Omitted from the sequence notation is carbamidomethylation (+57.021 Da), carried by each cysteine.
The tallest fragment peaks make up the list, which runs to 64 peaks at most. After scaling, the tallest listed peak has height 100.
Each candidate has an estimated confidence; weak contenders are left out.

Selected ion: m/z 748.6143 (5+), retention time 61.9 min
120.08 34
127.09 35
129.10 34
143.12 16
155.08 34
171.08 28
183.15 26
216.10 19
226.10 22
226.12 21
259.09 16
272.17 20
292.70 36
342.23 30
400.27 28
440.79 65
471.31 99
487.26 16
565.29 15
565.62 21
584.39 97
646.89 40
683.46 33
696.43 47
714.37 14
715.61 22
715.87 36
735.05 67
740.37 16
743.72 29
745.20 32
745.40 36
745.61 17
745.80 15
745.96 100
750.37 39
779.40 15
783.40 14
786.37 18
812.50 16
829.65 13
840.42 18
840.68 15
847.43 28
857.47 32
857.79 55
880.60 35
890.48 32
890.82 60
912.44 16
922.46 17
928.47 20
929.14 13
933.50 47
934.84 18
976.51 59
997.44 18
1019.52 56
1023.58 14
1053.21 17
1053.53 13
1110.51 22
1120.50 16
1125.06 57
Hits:
1. IRVTKPGKPESVVVPESIEHEEEVEEEVIAKPR, 90%
Calculated mass: 3737.9840 Da
Share of listed intensity explained: 64%
Cleavages seen: 15 of 32
Protein: Titin (TTN, A0ABM5EUM0)
Residues: 11731-11763
Protein's organism: Pogona vitticeps
Precursor neutral mass: 3738.035 Da
What each peak is:
b14^2 745.96
y4 471.31
y5 584.39
b8^2 440.79
b24^3 13C 890.82
b26^3 976.51
y19^2 1125.06
b27^3 1019.52
b13^2 696.43
b25^3 933.50
b12^2 646.89
y19^3 750.37
precursor-NH3^5 13C 745.40
y5^2 292.70
b2-NH3^2 127.09
int(PG) 155.08
y6 683.46
b24^3 890.48
precursor-NH3^5 745.20
b23^3 857.47
y6^2 342.23
y14^2 847.43
y3 400.27
y14^3 13C 565.62
y2 272.17
precursor-NH3^5 13C2 745.61
int(EE) 259.09
y7 812.50
y14^3 565.29
precursor-NH3^5 13C3 745.80
b19^2 1023.58
y20^3 783.40
y12^2 714.37

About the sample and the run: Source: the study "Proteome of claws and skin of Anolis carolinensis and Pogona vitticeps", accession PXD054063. The study covers Anolis carolinensis and Pogona vitticeps. Proteolysis was carried out with trypsin. The peptide ions were fragmented by HCD; the mass spectrometer was Orbitrap Exploris 480.